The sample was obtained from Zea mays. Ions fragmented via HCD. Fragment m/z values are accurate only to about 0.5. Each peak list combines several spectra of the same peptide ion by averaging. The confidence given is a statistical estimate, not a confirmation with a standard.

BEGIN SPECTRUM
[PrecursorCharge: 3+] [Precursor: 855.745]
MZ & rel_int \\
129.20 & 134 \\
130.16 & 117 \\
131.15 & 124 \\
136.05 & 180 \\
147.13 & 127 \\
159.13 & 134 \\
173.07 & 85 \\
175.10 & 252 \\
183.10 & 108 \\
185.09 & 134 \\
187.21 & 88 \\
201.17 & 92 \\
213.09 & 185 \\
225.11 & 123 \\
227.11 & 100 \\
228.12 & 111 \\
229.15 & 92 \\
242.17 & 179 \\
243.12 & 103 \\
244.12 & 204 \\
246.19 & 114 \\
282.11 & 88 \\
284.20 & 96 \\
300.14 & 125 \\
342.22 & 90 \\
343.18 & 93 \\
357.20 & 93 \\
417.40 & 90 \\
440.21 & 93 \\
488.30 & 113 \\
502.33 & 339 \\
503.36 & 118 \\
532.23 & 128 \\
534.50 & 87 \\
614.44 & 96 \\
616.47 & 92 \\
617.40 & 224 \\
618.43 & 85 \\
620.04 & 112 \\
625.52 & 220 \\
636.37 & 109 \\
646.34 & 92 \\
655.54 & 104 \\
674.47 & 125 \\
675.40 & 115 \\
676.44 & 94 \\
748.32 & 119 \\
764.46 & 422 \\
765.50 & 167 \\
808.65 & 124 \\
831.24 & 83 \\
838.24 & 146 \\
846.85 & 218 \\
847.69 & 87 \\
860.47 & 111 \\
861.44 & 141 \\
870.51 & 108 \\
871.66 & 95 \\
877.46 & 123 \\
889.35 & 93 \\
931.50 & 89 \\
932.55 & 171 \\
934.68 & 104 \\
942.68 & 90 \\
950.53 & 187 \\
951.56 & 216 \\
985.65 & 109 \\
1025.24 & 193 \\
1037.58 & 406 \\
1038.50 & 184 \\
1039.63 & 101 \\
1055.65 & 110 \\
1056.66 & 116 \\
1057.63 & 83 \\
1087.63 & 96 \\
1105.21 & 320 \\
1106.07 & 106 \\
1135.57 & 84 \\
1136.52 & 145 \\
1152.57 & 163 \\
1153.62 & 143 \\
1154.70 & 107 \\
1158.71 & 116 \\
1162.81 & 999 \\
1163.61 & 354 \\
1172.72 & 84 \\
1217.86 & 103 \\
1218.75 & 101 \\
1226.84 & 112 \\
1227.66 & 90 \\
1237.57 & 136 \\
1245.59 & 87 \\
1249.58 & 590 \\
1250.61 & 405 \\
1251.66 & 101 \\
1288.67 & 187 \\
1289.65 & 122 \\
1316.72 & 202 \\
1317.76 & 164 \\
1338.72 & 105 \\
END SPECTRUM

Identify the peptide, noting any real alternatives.
IQDC[+57.0215]FGRPIASAPDSWFDVVER
Chance of being right: 99%

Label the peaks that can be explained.
y20(2+) 1162.81, y10 1249.58, y6 764.46, y8 1037.58, y10 iso1 1250.61, y4 502.33, y19(2+) 1105.21, y1 175.10, y5 617.40, y10(2+) 625.52, y17(2+) 951.56, b12 1316.72, y18(2+) 1025.24, y7 950.53, y8 iso1 1038.50, b2 242.17, y7-H2O 932.55, y6 iso1 765.50, b12 iso1 1317.76, y9 1152.57, y9 iso1 1153.62, imm. W 159.13, b15(2+) 808.65, b7 877.46, y4 iso1 503.36, b10 1158.71, y21(2+) 1226.84, b7-NH3 860.47, a5 636.37, b9 1087.63, b3 357.20, b5-H2O 646.34, b11 1245.59, y5 iso1 618.43, y9-NH3 1135.57

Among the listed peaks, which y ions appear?
y1, y4, y5, y6, y7, y8, y9, y10, y17, y18, y19, y20 and y21.